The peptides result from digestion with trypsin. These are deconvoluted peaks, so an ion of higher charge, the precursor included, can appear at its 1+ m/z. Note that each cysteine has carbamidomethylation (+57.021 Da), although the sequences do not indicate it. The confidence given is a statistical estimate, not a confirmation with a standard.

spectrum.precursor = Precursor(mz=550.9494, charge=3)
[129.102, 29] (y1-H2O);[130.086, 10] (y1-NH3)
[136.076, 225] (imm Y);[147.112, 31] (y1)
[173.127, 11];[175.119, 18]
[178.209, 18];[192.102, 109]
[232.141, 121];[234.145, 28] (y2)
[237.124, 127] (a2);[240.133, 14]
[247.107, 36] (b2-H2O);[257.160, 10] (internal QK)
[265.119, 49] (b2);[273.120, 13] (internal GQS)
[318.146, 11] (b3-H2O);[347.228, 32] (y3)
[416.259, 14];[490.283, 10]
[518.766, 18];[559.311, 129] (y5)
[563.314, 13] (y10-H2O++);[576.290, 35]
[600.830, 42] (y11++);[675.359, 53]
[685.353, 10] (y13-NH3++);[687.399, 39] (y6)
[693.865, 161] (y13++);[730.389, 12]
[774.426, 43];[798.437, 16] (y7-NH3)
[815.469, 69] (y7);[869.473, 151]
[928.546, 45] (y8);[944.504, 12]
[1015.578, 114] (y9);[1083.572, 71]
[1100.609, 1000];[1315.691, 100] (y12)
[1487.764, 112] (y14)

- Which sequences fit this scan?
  {"YTADGQSIQKPDLSK": "high, 99%"}

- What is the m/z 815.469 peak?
  The m/z 815.469 peak is y7, meaning the last 7 residues (QKPDLSK), charge 1+.

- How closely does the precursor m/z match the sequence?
  Computed m/z 550.9493, giving +0.2 ppm error.

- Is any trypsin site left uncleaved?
  It has none.